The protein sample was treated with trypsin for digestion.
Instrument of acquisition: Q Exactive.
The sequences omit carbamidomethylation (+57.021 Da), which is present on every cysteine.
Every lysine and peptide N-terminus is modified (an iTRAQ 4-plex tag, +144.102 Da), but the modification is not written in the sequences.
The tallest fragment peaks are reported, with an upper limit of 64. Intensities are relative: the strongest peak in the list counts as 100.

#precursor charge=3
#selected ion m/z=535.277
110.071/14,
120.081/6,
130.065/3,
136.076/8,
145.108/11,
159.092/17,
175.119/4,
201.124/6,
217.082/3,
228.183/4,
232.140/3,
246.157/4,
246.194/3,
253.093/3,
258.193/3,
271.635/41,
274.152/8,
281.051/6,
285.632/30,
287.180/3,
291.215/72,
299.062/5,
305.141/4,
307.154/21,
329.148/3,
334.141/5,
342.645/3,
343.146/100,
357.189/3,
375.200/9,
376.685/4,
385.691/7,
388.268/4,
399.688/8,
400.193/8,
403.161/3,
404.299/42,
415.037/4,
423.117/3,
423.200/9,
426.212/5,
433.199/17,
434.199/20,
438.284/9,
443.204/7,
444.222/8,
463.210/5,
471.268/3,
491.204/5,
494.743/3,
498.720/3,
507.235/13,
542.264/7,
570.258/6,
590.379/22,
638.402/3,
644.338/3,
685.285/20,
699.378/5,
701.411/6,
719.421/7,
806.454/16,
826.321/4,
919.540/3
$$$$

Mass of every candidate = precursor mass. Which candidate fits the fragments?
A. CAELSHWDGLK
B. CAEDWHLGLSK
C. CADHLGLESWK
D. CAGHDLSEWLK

D, that is, CAGHDLSEWLK.

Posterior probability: 0.99
Fragment assignments:
- b5++, 343.146
- y1, 291.215
- y2, 404.299
- b4++, 285.632
- y3, 590.379
- b5, 685.285
- b7-H2O++, 434.199
- b3, 433.199
- immonium W, 159.092
- y5, 806.454
- immonium H, 110.071
- tag ion, 145.108
- internal GHDL, 423.200
- b6++ isotope, 400.193
- b6++, 399.688
- y4, 719.421
- b7++, 443.204
- a4, 542.264
- b4, 570.258
- internal LS, 201.124
- y4-H2O, 701.411
- b5-H2O++, 334.141
- b1, 305.141
- y3-NH3++, 287.180
- b8-H2O++, 498.720
- y6, 919.540
- internal SEW, 403.161
- internal HD, 253.093
- internal SE, 217.082